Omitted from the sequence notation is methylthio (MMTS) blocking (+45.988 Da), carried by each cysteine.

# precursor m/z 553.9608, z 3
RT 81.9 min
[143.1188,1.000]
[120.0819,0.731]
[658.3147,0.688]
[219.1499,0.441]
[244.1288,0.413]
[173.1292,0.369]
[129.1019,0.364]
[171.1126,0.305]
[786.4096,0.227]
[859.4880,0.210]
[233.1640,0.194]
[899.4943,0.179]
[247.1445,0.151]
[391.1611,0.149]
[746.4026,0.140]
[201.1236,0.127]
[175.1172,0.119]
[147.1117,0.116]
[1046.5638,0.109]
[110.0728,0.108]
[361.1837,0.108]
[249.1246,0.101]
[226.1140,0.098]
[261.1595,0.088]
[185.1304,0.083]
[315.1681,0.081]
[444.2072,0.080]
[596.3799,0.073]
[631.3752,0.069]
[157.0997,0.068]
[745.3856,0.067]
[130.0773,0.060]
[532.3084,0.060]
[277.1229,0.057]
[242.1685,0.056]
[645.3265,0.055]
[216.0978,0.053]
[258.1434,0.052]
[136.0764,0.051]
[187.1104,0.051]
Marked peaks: 175.1172 [y1 +R] | 361.1837 [y3 +GE] | 658.3147 [y6 +PAE] | 786.4096 [y7 +K] | 899.4943 [y8 +L] | 1046.5638 [y9 +F] | 645.3265 [y11^2+ +NE] | 745.3856 [y13^2+ +SI] | 171.1126 [b2 +AV] | 258.1434 [b3 +S] | 143.1188 [a2] | 173.1292 [int. SI-28] | 201.1236 [int. SI] | 233.1640 [int. FL-28] | 261.1595 [int. FL] | 315.1681 [int. SIN] | 391.1611 [int. NEF] | 444.2072 [int. SINE] | 120.0819 [Imm-F]
Rank 1: AVSINEFLKPAEGER, very high, 99%
Molecular formula: C73H118N20O24
Calculated mass: 1658.8628 Da
Mass error: -1.3 ppm
Cleavages seen: 9 of 14
Precursor neutral mass: 1658.861 Da
Residues whose order the peaks leave open: A1-V2, N5-E6, P10-E12, G13-E14

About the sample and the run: The analysed material came from Solanum tuberosum. The proteins had been digested by trypsin. The data come from Q Exactive.